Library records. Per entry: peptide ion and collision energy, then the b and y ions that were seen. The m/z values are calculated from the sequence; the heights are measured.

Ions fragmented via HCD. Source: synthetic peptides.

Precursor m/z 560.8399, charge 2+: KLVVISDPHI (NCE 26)
132.102 3 y1+
242.186 5 b2+
269.161 6 y2+
341.255 7 b3+
366.214 100 y3+
440.323 6 b4+
495.293 9 b9++
553.407 6 b5+
568.273 6 y5+
640.439 1 b6+
681.357 8 y6+
755.466 76 b7+
780.425 11 y7+
852.519 1 b8+
879.493 14 y8+
992.578 6 y9+

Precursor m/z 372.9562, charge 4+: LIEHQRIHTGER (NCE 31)
175.119 27 y1+
227.175 4 b2+
231.619 2 y4++
300.148 5 y5++
304.162 4 y2+
356.690 2 y6++
361.183 27 y3+
378.536 87 y9+++
389.222 6 b6++
421.550 31 y10+++
434.741 19 y7++
459.244 34 y11+++
462.231 51 y4+
498.770 96 y8++
567.300 100 y9++
599.290 14 y5+
631.821 58 y10++
712.374 10 y6+
777.437 3 b6+

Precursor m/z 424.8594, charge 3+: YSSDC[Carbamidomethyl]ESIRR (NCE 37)
175.119 62 y1+
222.656 1 y3++
251.103 5 b2+
266.172 22 y4++
330.693 6 y5++
331.220 2 y2+
410.708 100 y6++
444.304 2 y3+
468.222 17 y7++
511.738 41 y8++
531.336 6 y4+
555.254 63 y9++
660.379 2 y5+
820.409 2 y6+

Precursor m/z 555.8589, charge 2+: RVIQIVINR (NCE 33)
175.119 100 y1+
289.162 12 y2+
305.705 6 b5++
355.240 6 b6++
497.319 25 b4+
501.314 12 y4+
610.404 50 b5+
614.398 19 y5+
709.472 69 b6+
742.457 31 y6+
822.556 44 b7+
855.541 50 y7+
936.599 56 b8+
954.609 75 y8+

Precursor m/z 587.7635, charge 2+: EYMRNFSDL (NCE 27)
132.102 77 y1+
247.129 87 y2+
293.113 20 b2+
334.161 12 y3+
421.187 2 b6++
481.229 4 y4+
522.216 2 b8++
523.242 2 y8++
580.255 9 b4+
694.298 13 b5+
751.373 36 y6+
841.366 37 b6+
882.414 93 y7+
928.398 64 b7+
1043.425 100 b8+
1045.477 9 y8+

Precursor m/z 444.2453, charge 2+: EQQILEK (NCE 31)
147.113 69 y1+
258.108 8 b2+
276.155 58 y2+
386.167 4 b3+
389.239 100 y3+
499.251 1 b4+
502.324 41 y4+
630.382 32 y5+
758.441 2 y6+

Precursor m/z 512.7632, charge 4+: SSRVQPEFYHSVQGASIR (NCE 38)
175.071 7 b2+
175.119 41 y1+
279.653 11 b5++
288.203 10 y2+
328.180 7 b6++
331.172 58 b3+
375.235 41 y3+
392.701 2 b7++
430.241 34 b4+
446.272 13 y4+
477.759 28 y9++
503.294 72 y5+
558.299 94 b5+
616.296 7 b10++
631.352 53 y6+
632.825 7 y11++
659.812 9 b11++
697.347 7 y12++
730.421 39 y7+
745.873 3 y13++
784.395 9 b7+
817.453 100 y8+
931.463 6 b8+
937.487 7 y16++
954.512 41 y9+
1094.526 11 b9+
1117.575 10 y10+
1264.643 3 y11+

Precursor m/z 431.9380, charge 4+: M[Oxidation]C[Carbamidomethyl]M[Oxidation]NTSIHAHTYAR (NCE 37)
175.119 37 y1+
246.156 45 y2+
255.637 5 y4++
285.812 2 y7+++
308.073 22 b2+
324.167 16 y5++
359.685 13 y6++
409.219 60 y3+
428.215 92 y7++
455.109 9 b3+
484.757 11 y8++
510.267 80 y4+
528.273 14 y9++
569.152 9 b4+
578.797 10 y10++
635.818 2 y11++
647.326 98 y5+
718.363 100 y6+
855.422 25 y7+
968.506 2 y8+

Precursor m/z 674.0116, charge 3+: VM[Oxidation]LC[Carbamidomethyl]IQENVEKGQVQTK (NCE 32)
147.113 8 y1+
247.111 61 b2+
248.160 22 y2+
360.195 18 b3+
376.219 12 y3+
394.735 7 y7++
459.256 1 y8++
475.287 10 y4+
520.226 4 b4+
565.812 7 y10++
603.346 4 y5+
630.333 8 y11++
633.310 1 b5+
660.367 29 y6+
694.362 24 y12++
750.904 39 y13++
788.462 19 y7+
822.908 8 b14++
830.920 58 y14++
887.462 100 y15++
917.505 24 y8+
960.979 11 y16++
1016.573 8 y9+
1130.616 11 y10+
1259.659 11 y11+
1387.718 6 y12+

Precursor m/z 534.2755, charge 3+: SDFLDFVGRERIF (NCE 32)
166.086 6 y1+
203.066 18 b2+
279.170 1 y2+
350.135 7 b3+
389.222 2 y6++
435.271 2 y3+
438.756 5 y7++
512.290 38 y8++
569.804 77 y9++
626.346 82 y10++
699.880 100 y11++
757.394 22 y12++

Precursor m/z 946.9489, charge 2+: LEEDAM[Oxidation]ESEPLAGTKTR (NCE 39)
175.119 16 y1+
243.134 22 b2+
276.167 7 y2+
372.177 3 b3+
404.262 7 y3+
422.256 5 y8++
487.203 3 b4+
505.309 4 y4+
558.241 4 b5+
562.331 21 y5+
633.368 22 y6+
746.452 5 y7+
843.505 100 y8+
972.547 15 y9+
1059.579 34 y10+
1188.622 22 y11+
1335.657 1 y12+

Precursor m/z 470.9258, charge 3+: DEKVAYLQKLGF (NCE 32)
166.086 47 y1+
223.108 22 y2+
245.077 14 b2+
272.142 2 b5++
296.676 3 y5++
336.192 14 y3+
353.218 50 y6++
353.674 2 b6++
373.172 18 b3+
434.750 2 y7++
464.287 87 y4+
472.240 39 b4+
474.245 2 b8++
543.277 100 b5+
583.850 6 y10++
592.345 98 y5+
594.835 1 b10++
623.346 2 b11++
705.429 31 y6+
706.341 81 b6+
819.425 5 b7+
868.493 3 y7+
939.530 2 y8+
947.483 2 b8+

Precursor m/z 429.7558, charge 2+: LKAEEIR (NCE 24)
175.119 4 y1+
242.186 14 b2+
288.203 3 y2+
313.223 2 b3+
373.214 31 y6++
417.246 3 y3+
546.288 9 y4+
617.325 100 y5+
745.420 4 y6+